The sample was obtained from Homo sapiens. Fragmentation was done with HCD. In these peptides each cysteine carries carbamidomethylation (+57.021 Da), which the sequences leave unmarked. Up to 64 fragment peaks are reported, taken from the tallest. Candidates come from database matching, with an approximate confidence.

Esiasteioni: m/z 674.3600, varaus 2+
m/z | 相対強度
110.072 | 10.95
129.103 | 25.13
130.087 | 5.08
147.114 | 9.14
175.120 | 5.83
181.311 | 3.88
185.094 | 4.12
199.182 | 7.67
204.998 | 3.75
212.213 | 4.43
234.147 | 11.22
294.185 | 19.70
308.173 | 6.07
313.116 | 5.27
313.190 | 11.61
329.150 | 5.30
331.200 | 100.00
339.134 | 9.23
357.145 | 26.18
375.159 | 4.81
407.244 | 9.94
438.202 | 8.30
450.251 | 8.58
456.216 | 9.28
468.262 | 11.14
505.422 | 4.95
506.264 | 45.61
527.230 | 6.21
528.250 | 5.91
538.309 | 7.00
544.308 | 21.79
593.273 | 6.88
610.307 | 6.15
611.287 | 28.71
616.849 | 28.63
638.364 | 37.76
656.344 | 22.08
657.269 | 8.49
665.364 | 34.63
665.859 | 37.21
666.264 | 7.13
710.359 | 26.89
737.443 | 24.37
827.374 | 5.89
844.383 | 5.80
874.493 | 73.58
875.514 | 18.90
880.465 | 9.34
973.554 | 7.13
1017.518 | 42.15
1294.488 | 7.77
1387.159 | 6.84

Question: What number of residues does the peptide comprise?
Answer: Residues: 13.

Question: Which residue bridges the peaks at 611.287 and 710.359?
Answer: The two peaks differ by 99.072; this matches valine (V), residue mass 99.068.

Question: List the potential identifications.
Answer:
1. N(+0.98)GTTVHVGIHPSK, very high, 99%

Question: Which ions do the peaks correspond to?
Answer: y3 (331.20); y8 (874.49); b10 (1017.52); y6 (638.36); prec-NH3++ (665.86); prec-H2O++ (665.36); b6 (611.29); y12++ (616.85); b7 (710.36); b4-H2O (357.15); y1-H2O (129.10); y7 (737.44); y3-H2O (313.19); y2 (234.15); y4 (468.26); imm H (110.07); int(HVGI) (407.24); b9 (880.47); b5-H2O (456.22); y1 (147.11); y4-H2O (450.25); y9 (973.55); b6-H2O (593.27); int(GIH) (308.17); y1-NH3 (130.09); b4 (375.16); int(PS) (185.09)

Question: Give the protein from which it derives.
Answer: Ribosomal protein uL24-like (RPL26L1, Q9UNX3), residues 91 to 103; it is shared, with other genes numbering 1.

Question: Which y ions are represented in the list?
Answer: y1, y2, y3, y4, y6, y7, y8, y9 and y12.